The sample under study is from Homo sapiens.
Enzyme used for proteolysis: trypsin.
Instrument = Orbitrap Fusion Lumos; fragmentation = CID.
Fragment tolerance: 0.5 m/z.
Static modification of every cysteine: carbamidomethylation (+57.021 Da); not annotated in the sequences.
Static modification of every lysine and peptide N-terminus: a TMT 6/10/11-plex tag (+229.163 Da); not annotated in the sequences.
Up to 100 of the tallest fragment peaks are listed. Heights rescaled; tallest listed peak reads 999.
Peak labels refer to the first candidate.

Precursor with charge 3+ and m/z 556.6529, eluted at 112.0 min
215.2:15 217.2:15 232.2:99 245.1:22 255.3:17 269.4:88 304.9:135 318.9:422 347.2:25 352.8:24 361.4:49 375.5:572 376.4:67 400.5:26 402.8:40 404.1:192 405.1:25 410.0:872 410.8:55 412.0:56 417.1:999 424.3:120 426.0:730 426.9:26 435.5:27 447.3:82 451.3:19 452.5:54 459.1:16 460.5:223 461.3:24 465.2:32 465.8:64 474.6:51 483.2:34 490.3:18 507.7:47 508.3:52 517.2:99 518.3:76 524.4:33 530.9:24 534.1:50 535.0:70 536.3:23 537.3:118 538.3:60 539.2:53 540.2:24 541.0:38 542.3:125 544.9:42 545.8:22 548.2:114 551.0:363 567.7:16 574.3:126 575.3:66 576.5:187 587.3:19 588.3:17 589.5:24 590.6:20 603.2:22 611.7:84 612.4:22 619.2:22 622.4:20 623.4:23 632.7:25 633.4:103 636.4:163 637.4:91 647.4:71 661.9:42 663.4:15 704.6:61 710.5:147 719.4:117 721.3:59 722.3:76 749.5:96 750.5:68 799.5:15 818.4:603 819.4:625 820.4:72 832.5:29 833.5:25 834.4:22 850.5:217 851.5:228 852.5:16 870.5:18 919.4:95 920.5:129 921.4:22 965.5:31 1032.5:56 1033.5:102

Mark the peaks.
y2+ +GR = 232.2, y3+ +D = 347.2, y4+ +G = 404.1, y6+ +GI = 574.3, y7+ +F = 721.3, y8+ +P = 818.4, y8++ = 410.0, y9+ +T = 919.4, y9++ = 460.5, y10+ +L = 1032.5, b2+ +GH = 424.3, b3+ +L = 537.3, b3++ = 269.4, b4+ +V = 636.4, b4++ = 318.9, b5+ +L = 749.5, b5++ = 375.5, b6+ +T = 850.5, b6++ = 426.0, b8++ +PF = 548.2, b9++ +G = 576.5, b10++ +I = 633.4, b12++ +GD = 719.4, b6-H2O+ = 832.5, y5+ or y10++ = 517.2, precursor-H2O+++ = 551.0, y4+ M+1 = 405.1

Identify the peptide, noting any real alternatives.
GHLVLTPFGIGDGR
Confidence in the match: 99%